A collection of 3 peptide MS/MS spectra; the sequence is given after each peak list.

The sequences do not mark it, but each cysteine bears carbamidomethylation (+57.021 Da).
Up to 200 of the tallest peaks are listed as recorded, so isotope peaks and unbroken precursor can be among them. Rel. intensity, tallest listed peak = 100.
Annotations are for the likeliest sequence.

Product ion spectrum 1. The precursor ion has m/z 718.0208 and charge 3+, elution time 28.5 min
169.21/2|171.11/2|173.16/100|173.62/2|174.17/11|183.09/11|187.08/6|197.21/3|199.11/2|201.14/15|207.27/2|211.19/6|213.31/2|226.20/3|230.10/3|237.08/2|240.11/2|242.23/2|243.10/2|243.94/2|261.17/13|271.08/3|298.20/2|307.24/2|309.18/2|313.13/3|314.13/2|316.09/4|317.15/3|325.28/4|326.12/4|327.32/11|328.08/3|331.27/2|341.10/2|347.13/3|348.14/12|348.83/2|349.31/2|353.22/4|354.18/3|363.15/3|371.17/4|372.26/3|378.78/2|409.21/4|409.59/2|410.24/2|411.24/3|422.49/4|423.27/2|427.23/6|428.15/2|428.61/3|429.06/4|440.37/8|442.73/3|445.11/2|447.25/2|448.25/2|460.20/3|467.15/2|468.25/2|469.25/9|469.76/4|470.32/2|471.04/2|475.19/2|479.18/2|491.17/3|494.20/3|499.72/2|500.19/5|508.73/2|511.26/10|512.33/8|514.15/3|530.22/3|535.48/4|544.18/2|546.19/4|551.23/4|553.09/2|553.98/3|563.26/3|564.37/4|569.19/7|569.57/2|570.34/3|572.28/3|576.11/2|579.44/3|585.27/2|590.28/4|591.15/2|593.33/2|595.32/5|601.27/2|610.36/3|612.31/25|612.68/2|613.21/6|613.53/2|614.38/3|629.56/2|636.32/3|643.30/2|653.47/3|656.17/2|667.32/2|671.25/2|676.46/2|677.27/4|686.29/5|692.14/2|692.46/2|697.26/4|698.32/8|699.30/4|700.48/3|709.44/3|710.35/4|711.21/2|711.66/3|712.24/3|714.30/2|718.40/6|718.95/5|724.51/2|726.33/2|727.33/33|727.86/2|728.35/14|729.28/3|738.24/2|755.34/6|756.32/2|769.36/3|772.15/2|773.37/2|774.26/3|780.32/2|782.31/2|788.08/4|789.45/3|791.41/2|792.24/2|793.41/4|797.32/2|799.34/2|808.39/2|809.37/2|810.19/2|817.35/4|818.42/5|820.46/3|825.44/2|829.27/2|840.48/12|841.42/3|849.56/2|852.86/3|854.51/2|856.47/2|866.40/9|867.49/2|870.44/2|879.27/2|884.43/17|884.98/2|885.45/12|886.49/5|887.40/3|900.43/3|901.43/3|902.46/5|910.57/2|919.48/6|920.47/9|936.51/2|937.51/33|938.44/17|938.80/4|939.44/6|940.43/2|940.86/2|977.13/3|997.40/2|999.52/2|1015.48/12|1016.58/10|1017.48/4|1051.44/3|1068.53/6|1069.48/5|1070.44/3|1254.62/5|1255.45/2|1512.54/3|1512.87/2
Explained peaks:
261.17: y2 +NK
348.14: y3 +S
511.26: y4 +Y
612.31: y5 +T
727.33: y6 +N[Deamidated]
840.48: y7 +L
937.51: y8 +P
1068.53: y9 +M
1254.62: y11 +GE
201.14: b2 +TV
769.36: b7
920.47: y8-NH3
183.09: b2-H2O
173.16: a2
469.25: y8 2+ or b9-H2O 2+
841.42: y7 isotope
938.44: y8 isotope
1255.45: y11 isotope
Possible sequences:
1) TVPTKLEEGEMPLN[Deamidated]TYSNK, 0.95
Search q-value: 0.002
Observed mass: 2151.041 Da

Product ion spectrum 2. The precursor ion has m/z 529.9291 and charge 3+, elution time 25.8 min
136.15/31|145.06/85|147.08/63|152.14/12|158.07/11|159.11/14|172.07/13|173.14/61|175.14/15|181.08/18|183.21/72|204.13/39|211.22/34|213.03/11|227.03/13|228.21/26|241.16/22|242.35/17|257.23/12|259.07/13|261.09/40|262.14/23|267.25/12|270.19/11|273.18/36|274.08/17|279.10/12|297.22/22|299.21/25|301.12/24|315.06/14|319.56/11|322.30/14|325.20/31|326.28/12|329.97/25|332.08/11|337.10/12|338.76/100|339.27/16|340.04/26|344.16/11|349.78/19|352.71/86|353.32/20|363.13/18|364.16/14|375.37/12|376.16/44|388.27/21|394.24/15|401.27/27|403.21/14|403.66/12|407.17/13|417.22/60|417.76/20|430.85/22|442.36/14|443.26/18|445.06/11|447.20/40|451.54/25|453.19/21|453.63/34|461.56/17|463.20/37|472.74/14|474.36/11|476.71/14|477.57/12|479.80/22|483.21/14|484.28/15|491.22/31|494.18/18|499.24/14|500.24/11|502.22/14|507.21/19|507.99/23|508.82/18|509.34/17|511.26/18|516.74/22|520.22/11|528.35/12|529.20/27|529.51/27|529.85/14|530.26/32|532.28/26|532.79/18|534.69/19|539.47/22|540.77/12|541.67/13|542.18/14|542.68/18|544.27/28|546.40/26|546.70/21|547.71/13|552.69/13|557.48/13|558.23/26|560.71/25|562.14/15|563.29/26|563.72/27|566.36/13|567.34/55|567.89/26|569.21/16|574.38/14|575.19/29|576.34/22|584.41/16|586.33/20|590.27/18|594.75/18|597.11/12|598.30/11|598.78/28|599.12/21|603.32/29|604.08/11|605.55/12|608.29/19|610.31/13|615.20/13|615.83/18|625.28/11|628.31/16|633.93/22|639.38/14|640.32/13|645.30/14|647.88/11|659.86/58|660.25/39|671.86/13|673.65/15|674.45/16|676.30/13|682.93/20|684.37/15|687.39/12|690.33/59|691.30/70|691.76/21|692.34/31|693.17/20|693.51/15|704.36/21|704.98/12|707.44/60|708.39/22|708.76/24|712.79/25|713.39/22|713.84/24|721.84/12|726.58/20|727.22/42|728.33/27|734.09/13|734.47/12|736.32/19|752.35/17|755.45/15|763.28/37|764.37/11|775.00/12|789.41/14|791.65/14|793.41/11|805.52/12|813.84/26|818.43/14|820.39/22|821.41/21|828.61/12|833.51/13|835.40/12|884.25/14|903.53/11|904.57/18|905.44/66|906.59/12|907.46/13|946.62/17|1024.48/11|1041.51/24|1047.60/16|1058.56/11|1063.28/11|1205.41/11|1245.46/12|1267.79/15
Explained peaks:
147.08: y1 +K
204.13: y2 +G
261.09: y3 +G
376.16: y4 +N[Deamidated]
447.20: y5 +A
575.19: y6 +Q
690.33: y7 +D
818.43: y8 +K
905.44: y9 +S
453.63: y9 2+
546.40: y10 2+ +W
603.32: y11 2+ +N
659.86: y12 2+ +L
173.14: b2 +AT
270.19: b3 +P
507.21: b9 2+
145.06: a2
159.11: immonium W
906.59: y9 isotope
Possible sequences:
1) ATPLNWSKDQAN[Deamidated]GGK, 0.98
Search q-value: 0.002
Observed mass: 1586.765 Da

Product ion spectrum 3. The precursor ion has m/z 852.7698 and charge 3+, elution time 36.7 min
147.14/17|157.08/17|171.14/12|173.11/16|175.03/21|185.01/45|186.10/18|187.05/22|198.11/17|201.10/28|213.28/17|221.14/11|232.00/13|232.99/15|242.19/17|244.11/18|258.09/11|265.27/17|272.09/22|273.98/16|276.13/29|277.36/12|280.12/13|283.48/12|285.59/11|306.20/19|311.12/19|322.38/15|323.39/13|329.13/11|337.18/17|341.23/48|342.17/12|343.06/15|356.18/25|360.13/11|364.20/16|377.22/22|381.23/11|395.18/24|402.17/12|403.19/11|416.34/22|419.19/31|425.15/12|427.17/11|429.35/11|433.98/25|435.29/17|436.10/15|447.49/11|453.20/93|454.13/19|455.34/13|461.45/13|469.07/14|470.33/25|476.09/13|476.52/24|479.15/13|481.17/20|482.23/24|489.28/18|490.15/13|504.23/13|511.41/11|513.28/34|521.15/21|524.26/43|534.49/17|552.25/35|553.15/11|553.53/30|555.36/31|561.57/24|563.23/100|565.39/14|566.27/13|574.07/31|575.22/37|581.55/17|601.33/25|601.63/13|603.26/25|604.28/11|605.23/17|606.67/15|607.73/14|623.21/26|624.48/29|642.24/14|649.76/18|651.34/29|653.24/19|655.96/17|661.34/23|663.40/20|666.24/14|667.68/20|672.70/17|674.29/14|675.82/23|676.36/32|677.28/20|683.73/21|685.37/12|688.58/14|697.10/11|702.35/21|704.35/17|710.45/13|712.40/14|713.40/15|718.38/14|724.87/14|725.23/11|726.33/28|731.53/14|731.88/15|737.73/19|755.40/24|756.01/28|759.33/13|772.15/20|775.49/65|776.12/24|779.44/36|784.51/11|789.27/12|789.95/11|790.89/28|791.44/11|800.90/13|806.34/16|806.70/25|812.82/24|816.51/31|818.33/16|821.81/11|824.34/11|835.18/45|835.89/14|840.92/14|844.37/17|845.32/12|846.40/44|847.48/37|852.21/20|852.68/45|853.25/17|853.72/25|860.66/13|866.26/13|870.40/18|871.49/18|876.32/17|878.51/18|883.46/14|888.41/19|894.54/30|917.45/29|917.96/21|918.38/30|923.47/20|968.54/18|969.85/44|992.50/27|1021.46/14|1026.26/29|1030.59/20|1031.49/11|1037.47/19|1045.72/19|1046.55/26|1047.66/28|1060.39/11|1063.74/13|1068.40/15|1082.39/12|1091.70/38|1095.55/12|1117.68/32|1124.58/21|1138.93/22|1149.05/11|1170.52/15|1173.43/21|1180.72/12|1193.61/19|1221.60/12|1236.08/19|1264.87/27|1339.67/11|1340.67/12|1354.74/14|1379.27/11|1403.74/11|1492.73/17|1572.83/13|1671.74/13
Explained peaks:
175.03: y1 +R
306.20: y2 +M
377.22: y3 +A
476.09: y4 +V
563.23: y5 +S
676.36: y6 +L
775.49: y7 +V
846.40: y8 +A
917.45: y9 +A
1046.55: y10 +E
1117.68: y11 +A
835.18: y16 2+
1030.59: y19 2+ +EYV
185.01: b2 +AL
789.27: b8
888.41: b9 +V
1082.39: b11 +PP
1340.67: b13 +EE
756.01: b15 2+ +VA
157.08: a2 or y1-H2O
Possible sequences:
1) ALTPGGEYVPPEEVAEAAVLSVAMR, 0.99
Species: Chlamydomonas reinhardtii
Observed mass: 2555.288 Da

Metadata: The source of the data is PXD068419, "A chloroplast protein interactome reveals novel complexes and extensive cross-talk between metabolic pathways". The sample was obtained from Chlamydomonas reinhardtii. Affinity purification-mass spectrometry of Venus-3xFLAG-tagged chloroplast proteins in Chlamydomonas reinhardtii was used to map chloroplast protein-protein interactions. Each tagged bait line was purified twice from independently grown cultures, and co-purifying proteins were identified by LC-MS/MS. Cryo-ground cells, digitonin solubilization, anti-FLAG magnetic bead pull-down with 3xFLAG peptide elution, short SDS-PAGE, in-gel trypsin digestion; nanoLC C18 30-min gradient, Orbitrap Fusion Lumos DDA positive mode, HCD ion-trap MS2. Protein cleavage by trypsin. What were the spectra measured on? Orbitrap Fusion Lumos. The fragment scans are low resolution (about ±0.5 m/z).